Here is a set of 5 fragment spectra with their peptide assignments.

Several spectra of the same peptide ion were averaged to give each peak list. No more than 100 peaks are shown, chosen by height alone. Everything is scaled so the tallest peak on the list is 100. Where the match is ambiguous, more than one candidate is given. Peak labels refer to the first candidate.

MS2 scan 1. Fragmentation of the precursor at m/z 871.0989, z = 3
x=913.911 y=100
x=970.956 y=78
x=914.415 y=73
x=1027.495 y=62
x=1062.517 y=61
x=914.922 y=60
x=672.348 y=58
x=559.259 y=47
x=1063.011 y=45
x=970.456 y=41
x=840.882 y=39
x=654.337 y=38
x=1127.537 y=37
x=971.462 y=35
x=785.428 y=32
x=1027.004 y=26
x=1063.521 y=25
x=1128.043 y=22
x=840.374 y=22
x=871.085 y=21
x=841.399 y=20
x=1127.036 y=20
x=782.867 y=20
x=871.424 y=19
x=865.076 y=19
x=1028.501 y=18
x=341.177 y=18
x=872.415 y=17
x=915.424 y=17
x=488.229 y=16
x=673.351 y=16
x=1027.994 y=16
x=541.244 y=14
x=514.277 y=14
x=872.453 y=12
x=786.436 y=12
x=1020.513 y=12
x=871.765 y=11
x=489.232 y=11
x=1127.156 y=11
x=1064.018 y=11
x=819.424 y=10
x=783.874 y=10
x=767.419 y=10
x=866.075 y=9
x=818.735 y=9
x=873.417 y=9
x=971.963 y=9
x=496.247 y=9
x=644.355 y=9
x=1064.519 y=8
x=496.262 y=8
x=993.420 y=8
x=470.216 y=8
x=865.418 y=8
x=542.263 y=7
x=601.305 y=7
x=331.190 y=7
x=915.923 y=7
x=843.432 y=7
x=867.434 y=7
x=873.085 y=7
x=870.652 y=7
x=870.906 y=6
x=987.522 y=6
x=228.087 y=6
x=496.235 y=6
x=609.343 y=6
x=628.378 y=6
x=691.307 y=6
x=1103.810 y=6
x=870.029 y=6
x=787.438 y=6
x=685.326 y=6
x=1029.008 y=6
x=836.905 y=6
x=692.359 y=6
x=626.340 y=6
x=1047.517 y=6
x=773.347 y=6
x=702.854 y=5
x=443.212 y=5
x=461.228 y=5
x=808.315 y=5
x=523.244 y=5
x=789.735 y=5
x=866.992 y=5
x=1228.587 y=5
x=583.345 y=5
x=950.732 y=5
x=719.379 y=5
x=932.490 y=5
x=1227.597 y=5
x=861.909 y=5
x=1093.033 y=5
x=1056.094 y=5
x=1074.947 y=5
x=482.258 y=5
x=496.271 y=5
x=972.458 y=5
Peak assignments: 1020.513 y8 | 702.854 y12^2 | 782.867 y13^2 +C[Carbamidomethyl] | 840.374 y14^2 +D | 913.911 y15^2 +F | 970.456 y16^2 +I | 1027.004 y17^2 +L | 1062.517 y18^2 +A | 1127.036 y19^2 +E | 488.229 b5 | 559.259 b6 +A | 672.348 b7 +L | 785.428 b8 +I | 932.490 b9 +F | 1047.517 b10 +D | 341.177 b4-H2O | 470.216 b5-H2O | 541.244 b6-H2O | 654.337 b7-H2O | 767.419 b8-H2O | 644.355 a7 | 865.076 parent-H2O^3 | 871.085 parent^3 | 489.232 b5 iso1 | 673.351 b7 iso1 | 786.436 b8 iso1 | 787.438 b8 iso2 | 840.882 y14^2 iso1 | 865.418 parent-H2O^3 iso1 | 871.424 parent^3 iso1 | 871.765 parent^3 iso2 | 914.415 y15^2 iso1 | 914.922 y15^2 iso2 | 915.424 y15^2 iso3 | 970.956 y16^2 iso1 | 971.462 y16^2 iso2 | 971.963 y16^2 iso3 | 1027.495 y17^2 iso1 | 1027.994 y17^2 iso2 | 1028.501 y17^2 iso3 | 1063.011 y18^2 iso1 | 1063.521 y18^2 iso2 | 1064.018 y18^2 iso3 | 1127.537 y19^2 iso1 | 1128.043 y19^2 iso2
First choice: SASLEALIFDC[Carbamidomethyl]DGVILESEHLHR
Estimated probability: 90%
Also possible: none in contention
Elemental formula: C113H179N31O38S
Share of listed intensity explained: 76%
Order not fixed by the main ion series: S1-L4, D12-I15, L16-R23

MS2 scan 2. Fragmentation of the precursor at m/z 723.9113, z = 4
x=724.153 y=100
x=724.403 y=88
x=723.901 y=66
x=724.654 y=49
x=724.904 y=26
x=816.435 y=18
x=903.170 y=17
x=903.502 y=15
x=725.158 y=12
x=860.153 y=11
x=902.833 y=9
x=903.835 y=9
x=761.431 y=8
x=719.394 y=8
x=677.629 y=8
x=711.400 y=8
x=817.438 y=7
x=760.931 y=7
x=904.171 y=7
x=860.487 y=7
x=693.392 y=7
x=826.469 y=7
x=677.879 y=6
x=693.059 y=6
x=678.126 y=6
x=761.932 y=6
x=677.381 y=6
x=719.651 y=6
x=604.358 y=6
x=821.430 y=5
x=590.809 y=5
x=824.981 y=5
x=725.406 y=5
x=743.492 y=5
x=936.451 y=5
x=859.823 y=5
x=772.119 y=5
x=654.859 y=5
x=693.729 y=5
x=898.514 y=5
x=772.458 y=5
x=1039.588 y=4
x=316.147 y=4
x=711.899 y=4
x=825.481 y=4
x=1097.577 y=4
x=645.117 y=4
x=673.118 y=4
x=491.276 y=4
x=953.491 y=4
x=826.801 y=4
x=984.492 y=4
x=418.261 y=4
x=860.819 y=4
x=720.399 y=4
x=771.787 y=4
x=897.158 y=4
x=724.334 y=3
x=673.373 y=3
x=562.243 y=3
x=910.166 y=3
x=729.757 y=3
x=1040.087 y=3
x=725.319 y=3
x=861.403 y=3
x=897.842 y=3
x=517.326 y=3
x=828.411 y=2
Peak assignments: 491.276 y5 | 604.358 y6 +I | 816.435 y8 +PD | 953.491 y9 +H | 590.809 y11^2 +QV | 654.859 y12^2 +K | 711.400 y13^2 +L | 760.931 y14^2 +V | 824.981 y15^2 +K | 898.514 y16^2 +F | 771.787 y20^3 | 859.823 y22^3 +TY | 645.117 y22^4 | 902.833 y23^3 +E | 677.381 y23^4 | 316.147 b3 +SVE | 821.430 b7 | 984.492 b8 +Y | 1097.577 b9 +I | 693.059 b17^3 | 562.243 b5-H2O | 719.651 parent-NH3^4 | 723.901 parent^4 | 677.629 y23^4 iso1 | 677.879 y23^4 iso2 | 678.126 y23^4 iso3 | 693.392 b17^3 iso1 | 693.729 b17^3 iso2 | 711.899 y13^2 iso1 | 724.153 parent^4 iso1 | 724.403 parent^4 iso2 | 724.654 parent^4 iso3 | 761.431 y14^2 iso1 | 761.932 y14^2 iso2 | 772.119 y20^3 iso1 | 772.458 y20^3 iso2 | 817.438 y8 iso1 | 825.481 y15^2 iso1 | 860.153 y22^3 iso1 | 860.487 y22^3 iso2 | 860.819 y22^3 iso3 | 903.170 y23^3 iso1 | 903.502 y23^3 iso2 | 903.835 y23^3 iso3
First choice: SVETYKIYIFKVLKQVHPDIGISSK
Estimated probability: 99%
Also possible: none in contention
Elemental formula: C136H218N32O37
Share of listed intensity explained: 81%
Order not fixed by the main ion series: S1-V2, T4-Y5, K6-I7, Q15-V16, P18-D19, G21-K25

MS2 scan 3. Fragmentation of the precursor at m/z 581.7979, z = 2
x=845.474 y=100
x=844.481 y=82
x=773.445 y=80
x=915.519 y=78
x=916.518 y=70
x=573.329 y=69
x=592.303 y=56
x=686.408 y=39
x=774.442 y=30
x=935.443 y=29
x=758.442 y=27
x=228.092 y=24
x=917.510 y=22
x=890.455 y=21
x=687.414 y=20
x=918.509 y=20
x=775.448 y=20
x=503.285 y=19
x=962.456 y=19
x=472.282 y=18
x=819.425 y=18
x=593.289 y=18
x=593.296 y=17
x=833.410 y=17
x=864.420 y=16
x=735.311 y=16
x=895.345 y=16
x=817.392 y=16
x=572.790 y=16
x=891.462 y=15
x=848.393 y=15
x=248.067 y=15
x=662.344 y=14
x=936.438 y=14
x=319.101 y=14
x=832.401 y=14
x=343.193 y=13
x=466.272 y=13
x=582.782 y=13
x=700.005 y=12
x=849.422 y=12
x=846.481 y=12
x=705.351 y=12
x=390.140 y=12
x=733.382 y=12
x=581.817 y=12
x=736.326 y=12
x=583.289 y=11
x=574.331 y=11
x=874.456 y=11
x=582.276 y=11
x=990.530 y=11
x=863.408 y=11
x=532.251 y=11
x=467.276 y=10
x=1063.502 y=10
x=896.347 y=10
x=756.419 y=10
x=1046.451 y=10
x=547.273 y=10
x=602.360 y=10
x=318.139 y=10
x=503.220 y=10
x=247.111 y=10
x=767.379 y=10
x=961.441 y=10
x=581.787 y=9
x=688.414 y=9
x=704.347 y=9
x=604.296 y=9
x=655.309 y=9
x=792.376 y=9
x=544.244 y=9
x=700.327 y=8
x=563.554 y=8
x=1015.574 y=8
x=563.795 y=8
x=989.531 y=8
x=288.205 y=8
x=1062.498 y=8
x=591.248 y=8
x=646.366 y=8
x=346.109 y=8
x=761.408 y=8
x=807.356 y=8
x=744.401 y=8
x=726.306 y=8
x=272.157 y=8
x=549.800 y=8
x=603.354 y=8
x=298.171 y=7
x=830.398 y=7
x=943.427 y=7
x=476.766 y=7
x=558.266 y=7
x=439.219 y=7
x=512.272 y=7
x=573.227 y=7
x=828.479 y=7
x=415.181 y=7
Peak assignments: 288.205 y2 +IR | 472.282 y4 +PS | 573.329 y5 +T | 686.408 y6 +L | 773.445 y7 +S | 844.481 y8 +A | 915.519 y9 +A | 248.067 b2 +SC[Carbamidomethyl] | 319.101 b3 +A | 390.140 b4 +A | 756.419 y7-NH3 | 572.790 parent-H2O^2 | 581.787 parent^2 | 272.157 int ASL | 298.171 int PSI | 343.193 int AASL | 574.331 y5 iso1 | 687.414 y6 iso1 | 688.414 y6 iso2 | 774.442 y7 iso1 | 775.448 y7 iso2 | 916.518 y9 iso1 | 917.510 y9 iso2 | 918.509 y9 iso3
First choice: SC[Carbamidomethyl]AASLTPSIR
Estimated probability: 99%
Also possible: none in contention
Elemental formula: C47H83N15O17S
Share of listed intensity explained: 40%
Order not fixed by the main ion series: S1-C2, P8-S9, I10-R11

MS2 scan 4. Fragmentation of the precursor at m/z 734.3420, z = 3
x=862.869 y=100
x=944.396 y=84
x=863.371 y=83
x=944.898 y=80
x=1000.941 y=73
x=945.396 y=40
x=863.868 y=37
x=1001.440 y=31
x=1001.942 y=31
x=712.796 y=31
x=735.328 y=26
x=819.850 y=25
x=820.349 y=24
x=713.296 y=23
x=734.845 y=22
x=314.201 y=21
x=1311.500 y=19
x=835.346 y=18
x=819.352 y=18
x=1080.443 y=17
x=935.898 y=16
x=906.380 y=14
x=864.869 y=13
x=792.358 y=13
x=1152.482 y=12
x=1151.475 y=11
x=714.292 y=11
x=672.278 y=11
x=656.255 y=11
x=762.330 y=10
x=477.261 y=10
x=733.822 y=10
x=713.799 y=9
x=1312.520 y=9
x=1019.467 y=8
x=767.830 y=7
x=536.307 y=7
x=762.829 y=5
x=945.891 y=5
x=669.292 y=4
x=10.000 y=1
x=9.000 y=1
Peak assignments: 672.278 y6 | 835.346 y7 +Y | 906.380 y8 +A | 1080.443 y10 +SS | 1151.475 y11 +A | 1311.500 y12 +C[Carbamidomethyl] | 656.255 y12^2 | 712.796 y13^2 +L | 762.330 y14^2 +V | 819.352 y15^2 +N | 862.869 y16^2 +S | 944.396 y17^2 +Y | 1000.941 y18^2 +L | 314.201 b3 +SLL | 477.261 b4 +Y | 935.898 y17-NH3^2 | 713.296 y13^2 iso1 | 713.799 y13^2 iso2 | 714.292 y13^2 iso3 | 762.829 y14^2 iso1 | 819.850 y15^2 iso1 | 820.349 y15^2 iso2 | 863.371 y16^2 iso1 | 863.868 y16^2 iso2 | 944.898 y17^2 iso1 | 945.396 y17^2 iso2 | 945.891 y17^2 iso3 | 1001.440 y18^2 iso1 | 1001.942 y18^2 iso2 | 1152.482 y11 iso1 | 1312.520 y12 iso1
First choice: SLLYSNVLC[Carbamidomethyl]ASSAYNHC[Carbamidomethyl]GGK
Estimated probability: 99%
Also possible: none in contention
Elemental formula: C93H145N27O31S2
Share of listed intensity explained: 89%
Order not fixed by the main ion series: S1-L2, N15-K20

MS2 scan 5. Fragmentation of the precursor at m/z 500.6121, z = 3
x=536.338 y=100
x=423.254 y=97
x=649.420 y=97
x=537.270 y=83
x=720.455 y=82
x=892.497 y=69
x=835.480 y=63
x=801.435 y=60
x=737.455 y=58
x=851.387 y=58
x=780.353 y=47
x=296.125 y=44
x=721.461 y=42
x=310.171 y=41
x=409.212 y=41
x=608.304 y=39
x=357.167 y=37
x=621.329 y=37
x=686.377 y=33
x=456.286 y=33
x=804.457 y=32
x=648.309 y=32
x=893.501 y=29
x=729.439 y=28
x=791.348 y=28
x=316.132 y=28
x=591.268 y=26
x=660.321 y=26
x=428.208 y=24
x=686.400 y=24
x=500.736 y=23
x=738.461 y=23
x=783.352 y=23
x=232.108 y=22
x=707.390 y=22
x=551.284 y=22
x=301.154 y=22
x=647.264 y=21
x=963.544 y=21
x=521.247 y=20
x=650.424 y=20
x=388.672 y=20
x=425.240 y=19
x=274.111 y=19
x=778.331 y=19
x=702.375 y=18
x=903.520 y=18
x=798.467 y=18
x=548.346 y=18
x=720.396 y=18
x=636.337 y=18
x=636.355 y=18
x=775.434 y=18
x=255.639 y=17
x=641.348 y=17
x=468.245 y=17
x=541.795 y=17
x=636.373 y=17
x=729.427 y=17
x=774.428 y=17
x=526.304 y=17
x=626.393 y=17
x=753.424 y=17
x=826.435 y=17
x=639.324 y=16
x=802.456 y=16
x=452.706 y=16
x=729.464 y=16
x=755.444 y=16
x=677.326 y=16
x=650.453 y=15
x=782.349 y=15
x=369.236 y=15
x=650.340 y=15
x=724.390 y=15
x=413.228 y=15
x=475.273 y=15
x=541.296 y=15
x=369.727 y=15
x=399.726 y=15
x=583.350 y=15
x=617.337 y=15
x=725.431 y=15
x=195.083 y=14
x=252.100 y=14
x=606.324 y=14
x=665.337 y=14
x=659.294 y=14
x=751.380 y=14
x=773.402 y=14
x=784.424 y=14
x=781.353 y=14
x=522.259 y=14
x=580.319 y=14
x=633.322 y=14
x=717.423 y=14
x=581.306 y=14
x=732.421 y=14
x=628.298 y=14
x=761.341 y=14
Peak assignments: 310.171 y2 +YK | 423.254 y3 +I | 536.338 y4 +I | 649.420 y5 +L | 720.455 y6 +A | 835.480 y7 +D | 892.497 y8 +G | 963.544 y9 +A | 409.212 b4 | 537.270 b5 +Q | 608.304 b6 +A | 665.337 b7 +G | 780.353 b8 +D | 851.387 b9 +A | 648.309 b7-NH3 | 580.319 a6 | 357.167 int GDAL | 413.228 int DALI | 650.424 y5 iso1 | 721.461 y6 iso1 | 781.353 b8 iso1 | 893.501 y8 iso1
First choice: THGLQAGDALIIYK
Estimated probability: 99%
Also possible: none in contention
Elemental formula: C68H110N18O20
Share of listed intensity explained: 40%
Order not fixed by the main ion series: T1-L4, Y13-K14

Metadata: The biological source of the sample is Zea mays. Fragmented by CID.